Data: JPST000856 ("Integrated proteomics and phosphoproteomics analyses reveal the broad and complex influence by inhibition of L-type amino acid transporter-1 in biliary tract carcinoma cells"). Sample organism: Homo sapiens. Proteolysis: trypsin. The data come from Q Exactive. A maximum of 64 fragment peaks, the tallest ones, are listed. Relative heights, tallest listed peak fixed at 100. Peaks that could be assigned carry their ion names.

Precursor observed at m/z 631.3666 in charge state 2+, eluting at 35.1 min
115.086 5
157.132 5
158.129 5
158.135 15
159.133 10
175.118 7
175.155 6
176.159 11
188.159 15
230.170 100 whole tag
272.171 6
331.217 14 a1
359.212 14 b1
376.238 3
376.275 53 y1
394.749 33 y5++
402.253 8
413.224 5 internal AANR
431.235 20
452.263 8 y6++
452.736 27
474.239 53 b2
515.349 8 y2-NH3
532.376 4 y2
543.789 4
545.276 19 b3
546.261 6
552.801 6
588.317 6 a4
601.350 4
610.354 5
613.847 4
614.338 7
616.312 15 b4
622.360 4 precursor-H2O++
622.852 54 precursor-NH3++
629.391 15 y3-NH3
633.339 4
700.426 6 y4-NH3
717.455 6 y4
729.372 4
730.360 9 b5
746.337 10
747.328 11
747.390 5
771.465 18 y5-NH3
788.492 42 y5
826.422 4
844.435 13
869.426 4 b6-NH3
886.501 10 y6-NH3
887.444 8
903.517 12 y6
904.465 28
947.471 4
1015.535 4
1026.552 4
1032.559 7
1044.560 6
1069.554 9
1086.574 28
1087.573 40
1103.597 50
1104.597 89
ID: (tmt)-EDAANRK(tmt)
Match confidence: very strong, 99%
Formula: C47[13C]8H94N14[15N]2O17
Calculated mass: 1260.7192 Da
Error: -0.4 ppm
Bonds covered: 6 of 6
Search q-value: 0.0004
Order taken from the database: none